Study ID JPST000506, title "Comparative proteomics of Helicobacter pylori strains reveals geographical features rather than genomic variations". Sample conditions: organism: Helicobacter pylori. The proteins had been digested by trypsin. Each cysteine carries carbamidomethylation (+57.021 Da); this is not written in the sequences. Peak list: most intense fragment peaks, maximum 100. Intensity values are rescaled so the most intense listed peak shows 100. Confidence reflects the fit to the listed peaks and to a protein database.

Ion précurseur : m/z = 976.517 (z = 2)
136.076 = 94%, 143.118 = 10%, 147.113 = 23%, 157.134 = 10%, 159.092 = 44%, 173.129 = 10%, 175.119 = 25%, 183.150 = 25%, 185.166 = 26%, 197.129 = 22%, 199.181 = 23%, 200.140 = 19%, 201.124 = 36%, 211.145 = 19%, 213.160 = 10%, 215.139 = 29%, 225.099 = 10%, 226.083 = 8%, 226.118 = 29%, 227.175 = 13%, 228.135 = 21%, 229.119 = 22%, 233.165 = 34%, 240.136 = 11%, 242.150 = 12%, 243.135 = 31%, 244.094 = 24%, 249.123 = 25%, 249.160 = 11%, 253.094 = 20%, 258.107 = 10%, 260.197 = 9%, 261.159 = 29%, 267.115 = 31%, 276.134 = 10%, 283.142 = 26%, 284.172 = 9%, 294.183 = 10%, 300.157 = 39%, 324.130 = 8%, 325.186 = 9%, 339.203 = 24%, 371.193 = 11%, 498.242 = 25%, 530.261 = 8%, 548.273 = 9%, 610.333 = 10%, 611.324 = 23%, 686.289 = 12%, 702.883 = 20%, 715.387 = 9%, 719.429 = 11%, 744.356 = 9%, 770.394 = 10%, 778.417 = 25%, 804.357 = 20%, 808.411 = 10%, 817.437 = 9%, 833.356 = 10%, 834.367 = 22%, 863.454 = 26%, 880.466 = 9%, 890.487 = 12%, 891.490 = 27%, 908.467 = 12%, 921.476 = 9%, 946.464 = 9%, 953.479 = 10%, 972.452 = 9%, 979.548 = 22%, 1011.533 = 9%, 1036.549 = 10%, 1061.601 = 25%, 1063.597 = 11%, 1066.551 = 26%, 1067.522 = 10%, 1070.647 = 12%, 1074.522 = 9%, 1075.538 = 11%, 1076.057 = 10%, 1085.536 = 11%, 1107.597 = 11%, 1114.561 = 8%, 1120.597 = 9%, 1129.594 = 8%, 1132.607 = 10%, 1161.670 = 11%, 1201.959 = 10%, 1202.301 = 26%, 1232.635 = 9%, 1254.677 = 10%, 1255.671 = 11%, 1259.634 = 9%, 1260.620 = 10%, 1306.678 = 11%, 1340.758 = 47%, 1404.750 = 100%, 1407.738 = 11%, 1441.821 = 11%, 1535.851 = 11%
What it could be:
- ADLFTPQLINEVIGM(+15.99)FK (prob. 0.99)
Formula: C90H142N20O26S | Theoretical neutral mass: 1951.0125 Da | Cleavages seen: 7 of 16 | Protein: Ribonucleoside-diphosphate reductase subunit beta (nrdB, P55983) | Location: 238-254 | Species: Helicobacter pylori | Measured neutral mass: 1951.019 Da | Order not fixed by the main ion series: A1-L3, F4-T5, P6-I9, N10-V12, G14-M15
Peak annotations:
| m/z | ion |
|---|---|
| 147.113 | y1+ |
| 294.183 | y2+ |
| 300.157 | b3+ |
| 498.242 | y4+ |
| 530.261 | b5-H2O+ |
| 548.273 | b5+ |
| 611.324 | y5+ |
| 702.883 | y12++ |
| 953.479 | y8+ |
| 1340.758 | y12-CH4SO+ |
| 1404.750 | y12+ |